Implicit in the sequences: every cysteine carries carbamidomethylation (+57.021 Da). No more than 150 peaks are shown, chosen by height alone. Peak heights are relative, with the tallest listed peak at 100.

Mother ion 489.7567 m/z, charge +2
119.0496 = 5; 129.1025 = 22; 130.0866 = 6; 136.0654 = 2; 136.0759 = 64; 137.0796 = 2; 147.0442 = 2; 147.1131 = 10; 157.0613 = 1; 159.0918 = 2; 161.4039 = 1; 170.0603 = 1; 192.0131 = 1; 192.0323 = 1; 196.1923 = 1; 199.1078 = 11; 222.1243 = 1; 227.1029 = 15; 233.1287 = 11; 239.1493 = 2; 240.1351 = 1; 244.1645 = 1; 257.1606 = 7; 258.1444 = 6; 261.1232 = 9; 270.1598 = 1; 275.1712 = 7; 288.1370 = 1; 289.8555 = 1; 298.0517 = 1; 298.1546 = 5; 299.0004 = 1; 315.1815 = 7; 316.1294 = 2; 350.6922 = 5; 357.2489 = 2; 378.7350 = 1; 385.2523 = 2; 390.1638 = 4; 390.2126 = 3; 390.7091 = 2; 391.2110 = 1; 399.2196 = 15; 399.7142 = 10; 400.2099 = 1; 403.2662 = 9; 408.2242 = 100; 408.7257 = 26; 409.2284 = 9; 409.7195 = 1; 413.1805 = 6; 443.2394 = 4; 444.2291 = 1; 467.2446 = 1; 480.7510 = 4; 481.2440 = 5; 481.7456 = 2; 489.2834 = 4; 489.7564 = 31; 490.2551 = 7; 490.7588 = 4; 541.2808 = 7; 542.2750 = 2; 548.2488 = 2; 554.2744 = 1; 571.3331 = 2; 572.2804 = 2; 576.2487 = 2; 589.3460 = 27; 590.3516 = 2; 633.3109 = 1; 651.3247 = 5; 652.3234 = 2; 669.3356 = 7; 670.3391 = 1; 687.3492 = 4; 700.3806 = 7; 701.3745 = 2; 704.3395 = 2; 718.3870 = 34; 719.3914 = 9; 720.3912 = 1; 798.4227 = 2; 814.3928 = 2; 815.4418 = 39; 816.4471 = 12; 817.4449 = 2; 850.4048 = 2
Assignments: 147.1131: y1+ | 275.1712: y2+ | 403.2662: y3+ | 589.3460: y4+ | 718.3870: y5+ | 815.4418: y6+ | 408.2242: y6++ | 261.1232: b2+ | 390.1638: b3+ | 576.2487: b4+ | 704.3395: b5+ | 129.1025: y1-H2O+ | 130.0866: y1-NH3+ | 257.1606: y2-H2O+ | 258.1444: y2-NH3+ | 571.3331: y4-H2O+ | 700.3806: y5-H2O+ | 350.6922: y5-H2O++ | 399.2196: y6-H2O++ | 399.7142: y6-NH3++ | 814.3928: b6-H2O+ | 233.1287: a2+ | 548.2488: a4+ | 480.7510: prec-H2O++ | 481.2440: prec-NH3++ | 489.7564: prec++ | 199.1078: internal-PE-CO | 227.1029: internal-PE | 315.1815: internal-WK | 316.1294: internal-EW | 413.1805: internal-PEW | 443.2394: internal-WKQ | 541.2808: internal-PEWK | 572.2804: internal-EWKQ | 669.3356: internal-PEWKQ | 136.0759: imm Y | 159.0918: imm W | 137.0796: imm Y iso1 | 408.7257: y6++ iso1 | 409.2284: y6++ iso2 | 481.7456: prec-NH3++ iso1 | 490.2551: prec++ iso1 | 490.7588: prec++ iso2 | 590.3516: y4+ iso1 | 670.3391: internal-PEWKQ iso1 | 719.3914: y5+ iso1 | 720.3912: y5+ iso2 | 816.4471: y6+ iso1 | 817.4449: y6+ iso2
Ranking:
  YPEWKQK | 99%
Modified residues: none; Elemental formula: C47H67N11O12; Theoretical neutral mass: 977.4971 Da; Observed mass: 977.499 Da

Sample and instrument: The sample originates from Homo sapiens. Digestion: trypsin. Dissociation method: HCD.